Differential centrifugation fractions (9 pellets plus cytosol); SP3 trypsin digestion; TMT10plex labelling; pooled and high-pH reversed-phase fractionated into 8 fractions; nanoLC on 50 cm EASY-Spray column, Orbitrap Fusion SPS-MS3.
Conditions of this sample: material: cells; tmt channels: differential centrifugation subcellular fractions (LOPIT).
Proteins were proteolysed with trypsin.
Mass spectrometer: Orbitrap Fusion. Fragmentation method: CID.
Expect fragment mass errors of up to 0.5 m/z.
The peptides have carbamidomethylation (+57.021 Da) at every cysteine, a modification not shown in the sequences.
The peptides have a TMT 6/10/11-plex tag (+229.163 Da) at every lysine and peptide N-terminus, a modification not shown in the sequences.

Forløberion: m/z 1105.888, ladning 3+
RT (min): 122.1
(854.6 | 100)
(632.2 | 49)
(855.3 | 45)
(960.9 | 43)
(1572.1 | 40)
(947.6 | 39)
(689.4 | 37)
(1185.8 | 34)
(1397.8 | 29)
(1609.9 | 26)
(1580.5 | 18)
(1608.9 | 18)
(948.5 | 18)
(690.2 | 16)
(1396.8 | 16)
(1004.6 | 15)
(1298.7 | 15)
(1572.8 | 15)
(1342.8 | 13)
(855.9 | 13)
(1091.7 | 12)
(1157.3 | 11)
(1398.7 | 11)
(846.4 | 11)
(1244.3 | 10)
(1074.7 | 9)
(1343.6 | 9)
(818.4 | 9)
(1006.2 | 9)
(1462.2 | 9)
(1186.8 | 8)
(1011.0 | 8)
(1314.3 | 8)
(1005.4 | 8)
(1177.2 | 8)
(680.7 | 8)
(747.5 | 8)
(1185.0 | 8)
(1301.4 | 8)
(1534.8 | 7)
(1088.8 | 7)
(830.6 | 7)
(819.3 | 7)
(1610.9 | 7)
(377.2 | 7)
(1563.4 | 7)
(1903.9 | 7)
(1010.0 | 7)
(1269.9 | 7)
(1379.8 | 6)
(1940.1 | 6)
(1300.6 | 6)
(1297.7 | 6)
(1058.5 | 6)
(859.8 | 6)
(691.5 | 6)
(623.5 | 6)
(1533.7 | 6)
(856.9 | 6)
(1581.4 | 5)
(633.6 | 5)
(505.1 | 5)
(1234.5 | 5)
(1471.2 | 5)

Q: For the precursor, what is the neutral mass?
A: Taking the proton mass 1.00728 off the m/z and then multiplying by 3 gives 3314.642 Da.

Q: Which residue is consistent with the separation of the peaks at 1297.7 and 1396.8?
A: Measured gap 99.1 versus residue mass 99.1: a match to valine (V).

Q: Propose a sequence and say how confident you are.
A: FQQGGAEGPPVVPDTNDDRFEIAVSGIDR
Probability: 99%

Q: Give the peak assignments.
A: b1 (377.2) | y11(2+) (632.2) | b3 (633.6) | y12(2+) (689.4) | b5 (747.5) | b6 (818.4) | y8 (830.6) | y15(2+) (854.6) | b15(2+) (855.9) | b7 (947.6) | b7 M+1 (948.5) | y17(2+) (960.9) | b8 (1004.6) | b8 M+1 (1005.4) | y18(2+) (1010.0) | y10-H2O (1088.8) | b11 (1297.7) | b12-NH3 (1379.8) | b12 (1396.8) | b14 (1608.9)

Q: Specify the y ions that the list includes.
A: y8, y11, y12, y15, y17 and y18.

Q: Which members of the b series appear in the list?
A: b1, b3, b5, b6, b7, b8, b11, b12, b14 and b15.

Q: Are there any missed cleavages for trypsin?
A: The number of missed sites is 1: after R19.

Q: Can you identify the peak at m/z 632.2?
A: m/z 632.2 is due to y11(2+), that is, the last 11 residues (RFEIAVSGIDR), charge 2+.